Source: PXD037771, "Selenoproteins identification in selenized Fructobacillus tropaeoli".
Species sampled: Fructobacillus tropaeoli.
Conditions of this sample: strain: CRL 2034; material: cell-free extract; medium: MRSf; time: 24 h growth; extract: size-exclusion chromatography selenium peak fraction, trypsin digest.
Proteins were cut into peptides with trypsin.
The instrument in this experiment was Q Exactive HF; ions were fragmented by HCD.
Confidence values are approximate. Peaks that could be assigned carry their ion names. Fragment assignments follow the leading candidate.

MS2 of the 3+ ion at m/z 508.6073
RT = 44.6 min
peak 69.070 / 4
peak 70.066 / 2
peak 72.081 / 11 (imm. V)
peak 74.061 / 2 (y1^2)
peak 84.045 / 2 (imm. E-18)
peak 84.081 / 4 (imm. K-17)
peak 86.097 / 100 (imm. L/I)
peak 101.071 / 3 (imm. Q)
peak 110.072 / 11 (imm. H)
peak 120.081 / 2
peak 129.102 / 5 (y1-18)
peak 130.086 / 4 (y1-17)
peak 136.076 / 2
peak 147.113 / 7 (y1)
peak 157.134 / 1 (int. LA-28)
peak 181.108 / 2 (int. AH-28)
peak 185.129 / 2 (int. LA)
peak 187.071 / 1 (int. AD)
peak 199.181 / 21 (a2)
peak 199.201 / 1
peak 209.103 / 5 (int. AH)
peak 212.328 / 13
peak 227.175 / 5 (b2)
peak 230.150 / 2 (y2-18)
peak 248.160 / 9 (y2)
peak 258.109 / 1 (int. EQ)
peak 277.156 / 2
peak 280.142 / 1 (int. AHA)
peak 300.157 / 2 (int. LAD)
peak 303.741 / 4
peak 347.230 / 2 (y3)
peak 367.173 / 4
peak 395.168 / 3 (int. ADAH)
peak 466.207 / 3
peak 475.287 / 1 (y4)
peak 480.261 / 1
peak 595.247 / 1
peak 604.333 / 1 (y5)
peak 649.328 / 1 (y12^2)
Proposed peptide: ILADAHAEVEQVTK
Estimated confidence: very likely, 90%
Modified residues: none
Chemical formula: C66H110N18O23
Calculated monoisotopic mass: 1522.7991 Da
Precursor error: +0.6 ppm
Share of listed intensity explained: 85%
Backbone bonds with an ion: 6 of 13
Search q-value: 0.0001
Source protein: DNA-directed RNA polymerase subunit beta' (rpoC, A0A3F3H2A3)
Species: Fructobacillus tropaeoli